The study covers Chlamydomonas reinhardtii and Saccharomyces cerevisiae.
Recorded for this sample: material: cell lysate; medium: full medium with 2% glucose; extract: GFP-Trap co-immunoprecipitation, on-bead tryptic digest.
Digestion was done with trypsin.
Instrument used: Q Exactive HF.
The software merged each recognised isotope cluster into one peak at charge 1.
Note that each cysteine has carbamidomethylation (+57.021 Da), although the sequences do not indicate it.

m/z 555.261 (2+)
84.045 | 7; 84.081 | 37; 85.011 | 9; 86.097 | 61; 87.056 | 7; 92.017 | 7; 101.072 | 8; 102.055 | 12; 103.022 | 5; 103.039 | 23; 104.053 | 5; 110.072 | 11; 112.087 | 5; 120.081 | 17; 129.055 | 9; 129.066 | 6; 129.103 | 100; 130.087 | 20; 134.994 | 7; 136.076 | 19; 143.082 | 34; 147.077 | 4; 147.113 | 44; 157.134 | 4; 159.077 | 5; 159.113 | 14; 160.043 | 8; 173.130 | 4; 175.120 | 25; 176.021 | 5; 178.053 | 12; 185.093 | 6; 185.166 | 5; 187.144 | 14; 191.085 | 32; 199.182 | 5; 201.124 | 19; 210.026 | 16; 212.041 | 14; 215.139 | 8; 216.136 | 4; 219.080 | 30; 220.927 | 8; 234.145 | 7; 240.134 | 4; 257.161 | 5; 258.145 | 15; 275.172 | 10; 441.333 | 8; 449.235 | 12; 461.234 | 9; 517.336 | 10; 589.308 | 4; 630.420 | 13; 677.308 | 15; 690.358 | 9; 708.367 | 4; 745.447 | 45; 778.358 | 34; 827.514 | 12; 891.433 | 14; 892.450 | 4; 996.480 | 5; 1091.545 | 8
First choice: SMITSEGEQK (very strong, 99%)
Modifications: none | Theoretical neutral mass: 1108.5070 Da | Intensity explained: 48% | Backbone bonds with an ion: 6 of 9 | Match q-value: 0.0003 | Organism: Saccharomyces cerevisiae | Measured neutral mass: 1108.507 Da
Peak assignments:
129.103	y1-18
86.097	imm. L/I
147.113	y1
84.081	imm. K-17
778.358	y7
191.085	a2
219.080	b2
130.087	y1-17
677.308	y6
258.145	y2-17
891.433	y8
102.055	imm. E
275.172	y2
461.234	y4
101.072	imm. Q
84.045	imm. E-18
257.161	y2-18
104.053	imm. M